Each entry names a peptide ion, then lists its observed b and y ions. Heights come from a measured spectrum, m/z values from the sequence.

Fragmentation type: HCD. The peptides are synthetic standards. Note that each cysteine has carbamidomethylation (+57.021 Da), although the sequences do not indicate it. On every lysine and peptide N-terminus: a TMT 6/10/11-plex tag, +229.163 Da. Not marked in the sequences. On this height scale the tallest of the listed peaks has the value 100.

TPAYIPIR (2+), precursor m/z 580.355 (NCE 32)
175.119 47 y1
288.203 2 y2
331.218 71 b1
385.256 14 y3
415.250 3 y7++
498.340 3 y4
499.308 9 b3
661.403 5 y5
662.371 43 b4
732.440 4 y6
775.455 48 b5
829.493 100 y7
872.508 3 b6
985.592 14 b7

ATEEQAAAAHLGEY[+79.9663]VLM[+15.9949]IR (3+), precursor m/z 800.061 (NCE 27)
175.119 11 y1
288.203 7 y2
301.207 3 b1
435.238 4 y3
531.298 3 b3
548.323 4 y4
595.288 3 y9++
605.307 91 b10++
647.391 2 y5
660.340 6 b4
661.849 100 b11++
663.817 36 y10++
690.359 15 b12++
699.336 17 y11++
734.855 8 y12++
754.881 12 b13++
770.373 5 y13++
788.399 6 b5
805.892 4 y14++
859.436 5 b6
876.396 5 b14++
890.421 6 y6
925.930 6 b15++
930.473 8 b7
982.472 6 b16++
1001.510 11 b8
1019.463 3 y7
1055.990 9 b17++
1072.547 27 b9
1076.485 50 y8
1112.532 4 b18++
1189.569 19 y9
1326.628 5 y10

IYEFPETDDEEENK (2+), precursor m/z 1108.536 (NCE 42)
343.254 100 b1
376.276 27 y1
490.319 23 y2
506.318 55 b2
619.361 11 y3
635.360 74 b3
748.404 6 y4
782.429 13 b4
877.446 7 y5
992.473 5 y6
1008.524 2 b6
1107.500 2 y7
1208.548 2 y8
1339.625 1 b9
1434.643 2 y10

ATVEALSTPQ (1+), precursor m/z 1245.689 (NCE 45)
147.076 10 y1
244.129 16 y2
301.207 77 b1
402.255 100 b2
501.323 42 b3
630.366 80 b4
701.403 21 b5
814.487 2 b6

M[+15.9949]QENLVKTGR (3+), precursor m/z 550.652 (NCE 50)
175.119 100 y1
232.140 33 y2
333.188 26 y3
345.727 7 y4++
377.206 13 b1
395.261 5 y5++
451.803 8 y6++
505.264 8 b2
508.824 15 y7++
573.346 11 y8++
634.307 4 b3
637.375 9 y9++
690.446 18 y4
748.350 7 b4
789.514 17 y5
902.598 9 y6
1016.641 8 y7
1145.684 8 y8

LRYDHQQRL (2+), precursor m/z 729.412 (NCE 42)
288.203 7 y2
343.254 16 b1
389.226 29 b4++
416.262 9 y3
457.756 17 b5++
499.355 13 b2
521.785 22 b6++
585.815 29 b7++
662.419 9 b3
663.865 16 b8++
681.379 100 y5
777.446 98 b4
796.406 7 y6
914.505 10 b5
1042.563 9 b6
1170.622 13 b7